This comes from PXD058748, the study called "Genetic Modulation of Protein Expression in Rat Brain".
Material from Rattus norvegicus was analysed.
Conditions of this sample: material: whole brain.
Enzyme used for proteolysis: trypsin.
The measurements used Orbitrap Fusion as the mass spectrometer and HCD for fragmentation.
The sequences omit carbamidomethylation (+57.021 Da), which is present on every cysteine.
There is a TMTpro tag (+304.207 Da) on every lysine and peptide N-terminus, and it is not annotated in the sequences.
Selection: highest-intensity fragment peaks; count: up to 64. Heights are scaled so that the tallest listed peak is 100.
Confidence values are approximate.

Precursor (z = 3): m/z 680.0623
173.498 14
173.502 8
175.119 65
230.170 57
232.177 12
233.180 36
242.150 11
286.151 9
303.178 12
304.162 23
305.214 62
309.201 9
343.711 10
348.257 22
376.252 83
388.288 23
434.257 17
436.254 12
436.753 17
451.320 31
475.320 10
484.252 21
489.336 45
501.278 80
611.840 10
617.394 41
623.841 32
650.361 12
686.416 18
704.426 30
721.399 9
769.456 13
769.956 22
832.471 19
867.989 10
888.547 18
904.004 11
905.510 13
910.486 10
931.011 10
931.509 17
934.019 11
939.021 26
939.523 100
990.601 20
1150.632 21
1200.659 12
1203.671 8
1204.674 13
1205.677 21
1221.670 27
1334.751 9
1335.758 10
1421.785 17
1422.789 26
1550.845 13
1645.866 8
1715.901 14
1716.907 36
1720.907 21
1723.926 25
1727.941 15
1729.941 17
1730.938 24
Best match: ALQSLACGKPTQR
How sure: firm
Also possible: nothing close
Elemental formula: C75[13C]14H154N22[15N]4O25S
Share of listed intensity explained: 47%
Bond coverage: 10 of 12
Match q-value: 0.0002
Protein: Cullin-3 (Cul3, B5DF89)
Protein positions: 630-642
Species: Rattus norvegicus
Neutral mass: 2037.165 Da
Residues whose order the peaks leave open: G8-K9, P10-T11
Assigned peaks: y1 175.12 | y2-NH3 286.15 | y2 303.18 | intact tag 305.21 | a1 348.26 | b1 376.25 | y4-NH3 484.25 | b2 489.34 | y4 501.28 | b3 617.39 | int CGK 650.36 | b4-H2O 686.42 | b4 704.43 | int ACGK 721.40 | b9²⁺ 769.46 | b9²⁺ M+1 769.96 | b6 888.55 | y6 990.60 | y7 1150.63 | y8 1221.67 | y9 1334.75 | y9 M+1 1335.76 | y10 1421.79 | y10 M+1 1422.79